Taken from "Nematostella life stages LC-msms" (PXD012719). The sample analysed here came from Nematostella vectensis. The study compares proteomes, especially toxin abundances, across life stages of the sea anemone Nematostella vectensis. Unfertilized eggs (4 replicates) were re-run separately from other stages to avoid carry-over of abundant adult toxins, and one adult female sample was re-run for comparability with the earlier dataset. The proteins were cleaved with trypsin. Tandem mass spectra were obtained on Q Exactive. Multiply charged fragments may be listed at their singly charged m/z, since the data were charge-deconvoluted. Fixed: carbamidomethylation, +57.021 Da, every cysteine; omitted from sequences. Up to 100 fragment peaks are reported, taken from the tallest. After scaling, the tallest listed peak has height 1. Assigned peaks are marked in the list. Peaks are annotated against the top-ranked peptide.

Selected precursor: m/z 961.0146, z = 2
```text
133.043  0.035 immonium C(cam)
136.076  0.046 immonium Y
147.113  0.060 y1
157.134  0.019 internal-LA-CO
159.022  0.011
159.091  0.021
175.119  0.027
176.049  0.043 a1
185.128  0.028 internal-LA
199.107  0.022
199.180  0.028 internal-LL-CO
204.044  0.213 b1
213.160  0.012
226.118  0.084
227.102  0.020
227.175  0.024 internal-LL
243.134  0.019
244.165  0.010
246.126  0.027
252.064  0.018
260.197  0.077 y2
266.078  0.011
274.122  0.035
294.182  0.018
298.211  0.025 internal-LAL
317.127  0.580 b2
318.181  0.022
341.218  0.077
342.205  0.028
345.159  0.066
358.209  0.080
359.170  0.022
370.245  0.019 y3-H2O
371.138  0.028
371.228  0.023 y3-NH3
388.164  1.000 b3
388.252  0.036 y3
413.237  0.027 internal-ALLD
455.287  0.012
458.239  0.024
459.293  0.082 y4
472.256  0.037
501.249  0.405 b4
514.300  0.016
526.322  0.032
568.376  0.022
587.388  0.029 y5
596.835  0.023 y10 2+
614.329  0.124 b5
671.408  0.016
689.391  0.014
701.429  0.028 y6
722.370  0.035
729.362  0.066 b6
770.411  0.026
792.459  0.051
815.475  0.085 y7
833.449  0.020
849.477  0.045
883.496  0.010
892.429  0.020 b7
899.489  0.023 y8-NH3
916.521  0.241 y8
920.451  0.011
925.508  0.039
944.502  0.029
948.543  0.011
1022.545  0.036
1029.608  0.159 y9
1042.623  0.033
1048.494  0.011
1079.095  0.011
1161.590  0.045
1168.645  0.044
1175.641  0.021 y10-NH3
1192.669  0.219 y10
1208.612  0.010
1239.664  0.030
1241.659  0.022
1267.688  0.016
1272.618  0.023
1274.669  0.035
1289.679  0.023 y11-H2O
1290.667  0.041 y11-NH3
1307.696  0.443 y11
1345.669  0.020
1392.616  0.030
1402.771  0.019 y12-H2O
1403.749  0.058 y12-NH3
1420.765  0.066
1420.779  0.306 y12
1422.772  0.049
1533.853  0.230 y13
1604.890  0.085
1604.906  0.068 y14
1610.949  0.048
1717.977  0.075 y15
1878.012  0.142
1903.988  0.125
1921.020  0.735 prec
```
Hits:
#1 (+43.01)-CLALLDYLTNNKAQLK: 90%
Monoisotopic mass: 1920.0139 Da | Mass error: +0.4 ppm | Source protein: Vitellogenin (NEMVEDRAFT_v1g205229, A7S177) | Protein's organism: Nematostella vectensis | Precursor neutral mass: 1920.015 Da | Residues whose order the peaks leave open: none